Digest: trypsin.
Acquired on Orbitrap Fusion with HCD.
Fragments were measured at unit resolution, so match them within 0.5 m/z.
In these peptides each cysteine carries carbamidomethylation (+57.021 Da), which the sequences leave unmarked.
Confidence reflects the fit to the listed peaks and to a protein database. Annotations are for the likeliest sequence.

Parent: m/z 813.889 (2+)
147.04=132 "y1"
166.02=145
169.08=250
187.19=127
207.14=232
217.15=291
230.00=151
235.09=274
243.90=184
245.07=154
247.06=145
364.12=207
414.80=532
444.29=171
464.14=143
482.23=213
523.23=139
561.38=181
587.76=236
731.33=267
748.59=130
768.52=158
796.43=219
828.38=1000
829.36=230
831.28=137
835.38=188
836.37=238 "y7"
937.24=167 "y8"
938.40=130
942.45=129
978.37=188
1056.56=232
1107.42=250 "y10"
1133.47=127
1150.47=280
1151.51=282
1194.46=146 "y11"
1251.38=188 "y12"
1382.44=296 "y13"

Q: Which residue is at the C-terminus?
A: The residue is lysine (K).

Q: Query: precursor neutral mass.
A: 1625.763 Da [(m/z − 1.00728) × 2].

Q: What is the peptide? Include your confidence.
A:
* LMMGSGLTDMWGISK, firm

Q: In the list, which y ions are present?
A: y1, y7, y8, y10, y11, y12 and y13.

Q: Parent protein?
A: Glutaconate CoA-transferase subunit A (gctA, D6GTN1), residues 124 to 138.